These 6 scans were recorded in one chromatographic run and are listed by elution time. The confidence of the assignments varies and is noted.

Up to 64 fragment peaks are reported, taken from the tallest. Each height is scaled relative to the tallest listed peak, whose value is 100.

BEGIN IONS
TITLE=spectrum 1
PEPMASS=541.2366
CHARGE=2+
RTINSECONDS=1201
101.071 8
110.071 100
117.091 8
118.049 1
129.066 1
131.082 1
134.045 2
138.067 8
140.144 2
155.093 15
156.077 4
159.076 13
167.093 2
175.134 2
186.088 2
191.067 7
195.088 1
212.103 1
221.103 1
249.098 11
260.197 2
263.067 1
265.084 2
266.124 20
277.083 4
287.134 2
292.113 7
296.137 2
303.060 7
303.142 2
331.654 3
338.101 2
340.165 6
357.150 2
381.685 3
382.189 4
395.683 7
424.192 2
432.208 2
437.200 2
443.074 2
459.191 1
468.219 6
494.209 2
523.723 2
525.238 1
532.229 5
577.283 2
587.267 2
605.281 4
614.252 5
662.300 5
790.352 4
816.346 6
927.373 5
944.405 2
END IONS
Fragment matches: 110.07 -> immonium H, 266.12 -> b2, 159.08 -> int TG, 249.10 -> b2-NH3, 101.07 -> immonium Q, 395.68 -> b7++, 191.07 -> y2, 292.11 -> y3, 816.35 -> y8, 468.22 -> b4, 927.37 -> y9-NH3, 532.23 -> precursor-H2O++, 662.30 -> b6, 614.25 -> y6, 605.28 -> b5, 790.35 -> b7, 331.65 -> b6++, 186.09 -> int GQ, 287.13 -> int GQT, 134.05 -> y1, 577.28 -> a5, 587.27 -> b5-H2O, 303.14 -> b5++, 437.20 -> b8-H2O++, 944.41 -> y9, 296.14 -> int THG, 167.09 -> int HG-CO, 424.19 -> int THGQ, 195.09 -> int HG, 131.08 -> int TG-CO
Call: HQTTHGQTGD (confident, 99%)
Bonds covered: 8 of 9; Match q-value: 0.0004

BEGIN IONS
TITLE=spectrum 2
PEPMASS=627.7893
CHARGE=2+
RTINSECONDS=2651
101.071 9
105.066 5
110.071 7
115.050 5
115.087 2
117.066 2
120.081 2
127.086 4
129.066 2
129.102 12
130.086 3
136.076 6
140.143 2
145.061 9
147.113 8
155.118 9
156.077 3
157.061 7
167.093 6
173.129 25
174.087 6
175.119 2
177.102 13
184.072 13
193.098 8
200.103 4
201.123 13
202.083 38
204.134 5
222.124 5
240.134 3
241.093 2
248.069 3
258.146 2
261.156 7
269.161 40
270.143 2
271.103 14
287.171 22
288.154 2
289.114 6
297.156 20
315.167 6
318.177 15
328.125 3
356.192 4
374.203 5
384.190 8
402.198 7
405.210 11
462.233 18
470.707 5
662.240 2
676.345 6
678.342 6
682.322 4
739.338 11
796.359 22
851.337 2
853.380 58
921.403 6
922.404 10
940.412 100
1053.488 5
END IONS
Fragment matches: nothing assigned
Call: not identified

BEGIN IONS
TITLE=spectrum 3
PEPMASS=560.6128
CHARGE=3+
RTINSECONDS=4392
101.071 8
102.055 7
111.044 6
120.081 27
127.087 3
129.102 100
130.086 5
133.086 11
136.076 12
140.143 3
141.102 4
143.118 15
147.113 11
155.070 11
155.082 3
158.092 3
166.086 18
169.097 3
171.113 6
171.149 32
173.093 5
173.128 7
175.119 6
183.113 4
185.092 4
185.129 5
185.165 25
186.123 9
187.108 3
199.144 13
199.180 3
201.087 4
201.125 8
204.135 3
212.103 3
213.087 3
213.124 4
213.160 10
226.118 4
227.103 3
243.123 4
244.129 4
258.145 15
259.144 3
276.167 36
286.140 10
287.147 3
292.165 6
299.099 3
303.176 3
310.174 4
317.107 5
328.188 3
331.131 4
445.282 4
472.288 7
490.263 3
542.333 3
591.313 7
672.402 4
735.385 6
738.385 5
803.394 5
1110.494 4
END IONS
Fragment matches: 129.10 -> a1, 276.17 -> y2, 120.08 -> immonium F, 258.15 -> a2, 286.14 -> b2, 101.07 -> immonium Q, 102.06 -> immonium E, 591.31 -> y5, 175.12 -> y1, 738.39 -> y6, 490.26 -> y4, 259.14 -> y2-NH3, 158.09 -> y1-NH3
Call: (+57.02)-VEVGKDQEFTVDTR (likely, 70%); or none of these (unlikely, 30%)

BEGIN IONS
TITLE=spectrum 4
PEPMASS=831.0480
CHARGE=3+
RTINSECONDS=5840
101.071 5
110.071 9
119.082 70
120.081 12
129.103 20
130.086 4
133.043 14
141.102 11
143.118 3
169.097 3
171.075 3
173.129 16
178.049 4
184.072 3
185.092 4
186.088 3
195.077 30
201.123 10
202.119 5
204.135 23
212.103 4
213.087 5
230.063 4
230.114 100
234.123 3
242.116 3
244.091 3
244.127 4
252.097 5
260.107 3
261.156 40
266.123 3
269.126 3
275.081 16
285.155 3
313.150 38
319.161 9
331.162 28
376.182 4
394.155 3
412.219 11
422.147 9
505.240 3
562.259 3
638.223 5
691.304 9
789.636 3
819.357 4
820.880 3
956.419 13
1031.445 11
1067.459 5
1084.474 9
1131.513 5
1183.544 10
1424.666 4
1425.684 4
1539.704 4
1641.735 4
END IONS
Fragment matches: 230.11 -> b2, 313.15 -> b3-H2O, 331.16 -> b3, 204.14 -> y2, 129.10 -> y1-H2O, 275.08 -> int C(+57.02)N, 173.13 -> int TV-CO, 133.04 -> immonium C(cam), 956.42 -> y7, 120.08 -> immonium F, 1031.45 -> y17++, 412.22 -> b4-H2O, 1183.54 -> y9, 201.12 -> int TV, 319.16 -> y3, 110.07 -> immonium H, 691.30 -> y5, 1084.47 -> y8, 422.15 -> int C(+57.02)NF, 1067.46 -> b9, 202.12 -> a2, 213.09 -> b2-NH3, 101.07 -> immonium Q, 1131.51 -> y19++, 130.09 -> y1-NH3, 212.10 -> b2-H2O, 1424.67 -> y12, 1539.70 -> y13, 819.36 -> y6, 820.88 -> y14++, 244.09 -> int DGA, 260.11 -> int VC(+57.02), 266.12 -> int QH, 505.24 -> y4
Call: TQTVC(+57.02)NFTDGALVQHQE(+57.02)WDGK (possible, 50%); or TQTVC(+57.02)NFTDGALVQHQEWD(+57.02)GK (unlikely, 20%); or none of these (unlikely, 30%)

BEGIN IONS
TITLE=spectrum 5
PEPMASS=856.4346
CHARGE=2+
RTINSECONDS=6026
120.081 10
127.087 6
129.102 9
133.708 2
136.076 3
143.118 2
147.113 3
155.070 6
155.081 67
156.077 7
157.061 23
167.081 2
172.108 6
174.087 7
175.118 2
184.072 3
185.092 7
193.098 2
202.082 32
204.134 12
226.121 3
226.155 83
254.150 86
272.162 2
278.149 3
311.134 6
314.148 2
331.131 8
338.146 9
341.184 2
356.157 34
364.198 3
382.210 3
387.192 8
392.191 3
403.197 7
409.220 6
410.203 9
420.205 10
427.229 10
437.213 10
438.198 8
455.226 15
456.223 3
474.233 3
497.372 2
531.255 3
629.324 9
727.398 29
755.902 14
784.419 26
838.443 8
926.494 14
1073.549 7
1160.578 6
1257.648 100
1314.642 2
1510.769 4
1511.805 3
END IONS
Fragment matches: 1257.65 -> y13, 254.15 -> int PGV, 155.08 -> int PG, 356.16 -> b4, 202.08 -> b2, 727.40 -> y7, 784.42 -> y8, 455.23 -> b5, 755.90 -> y16++, 926.49 -> y10, 204.13 -> y2, 420.21 -> y4, 437.21 -> b5-H2O, 120.08 -> immonium F, 427.23 -> a5, 629.32 -> y13++, 338.15 -> b4-H2O, 129.10 -> y1-H2O, 174.09 -> a2, 403.20 -> int PSFA, 185.09 -> int SP, 127.09 -> int PG-CO, 184.07 -> b2-H2O, 531.26 -> int PSFAAG, 147.11 -> y1, 474.23 -> int PSFAA, 167.08 -> int SP-H2O, 341.18 -> int SPGV
Call: (+57.02)-GSPGVPSFAAGPPISEGK (possible, 50%); or none of these (possible, 50%)

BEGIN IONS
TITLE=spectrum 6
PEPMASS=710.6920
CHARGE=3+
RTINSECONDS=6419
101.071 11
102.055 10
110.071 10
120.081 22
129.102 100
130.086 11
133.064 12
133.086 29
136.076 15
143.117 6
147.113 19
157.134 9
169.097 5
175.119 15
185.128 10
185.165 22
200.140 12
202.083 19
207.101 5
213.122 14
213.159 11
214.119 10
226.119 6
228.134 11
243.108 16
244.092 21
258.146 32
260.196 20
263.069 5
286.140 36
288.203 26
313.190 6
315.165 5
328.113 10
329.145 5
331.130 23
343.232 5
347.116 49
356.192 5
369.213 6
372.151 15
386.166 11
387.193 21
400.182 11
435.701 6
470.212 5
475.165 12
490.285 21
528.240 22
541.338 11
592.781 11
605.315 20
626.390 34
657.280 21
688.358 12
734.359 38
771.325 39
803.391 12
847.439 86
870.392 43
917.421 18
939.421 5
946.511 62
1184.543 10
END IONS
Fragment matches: 129.10 -> a1, 847.44 -> y7, 946.51 -> y8, 870.39 -> b7, 771.33 -> b6, 734.36 -> y6, 286.14 -> b2, 258.15 -> a2, 185.17 -> int LV-CO, 528.24 -> b4, 657.28 -> b5, 490.29 -> y4, 244.09 -> int EN, 605.32 -> y5, 260.20 -> y2, 202.08 -> int SN, 147.11 -> y1, 243.11 -> int NQ, 372.15 -> int ENQ, 475.17 -> int EDTE, 200.14 -> int NL-CO, 101.07 -> immonium Q, 228.13 -> int NL, 130.09 -> y1-NH3, 213.16 -> int LV, 400.18 -> b3, 214.12 -> int NV, 102.06 -> immonium E, 1184.54 -> b10, 939.42 -> b8-H2O, 315.17 -> int SNL
Call: (+57.02)-VENQENVSNLVIEDTELK (likely, 65%); or VE(+57.02)NQENVSNLVIEDTELK (unlikely, 10%); or none of these (unlikely, 25%)

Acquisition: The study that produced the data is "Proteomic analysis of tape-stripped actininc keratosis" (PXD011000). The sample analysed here came from Homo sapiens. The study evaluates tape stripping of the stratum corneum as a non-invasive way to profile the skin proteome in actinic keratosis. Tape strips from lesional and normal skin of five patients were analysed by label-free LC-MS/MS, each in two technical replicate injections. Tape-stripped stratum corneum; RapiGest extraction with sonication and heating, TCEP reduction, iodoacetamide alkylation, trypsin digestion, Oasis HLB desalting; label-free LC-MS/MS on Q Exactive. Recorded for this sample: material: skin stratum corneum (tape strip); clinical group: actinic keratosis lesion. The peptides come from proteins digested with trypsin. Instrument used: Q Exactive. Fragmentation used: HCD.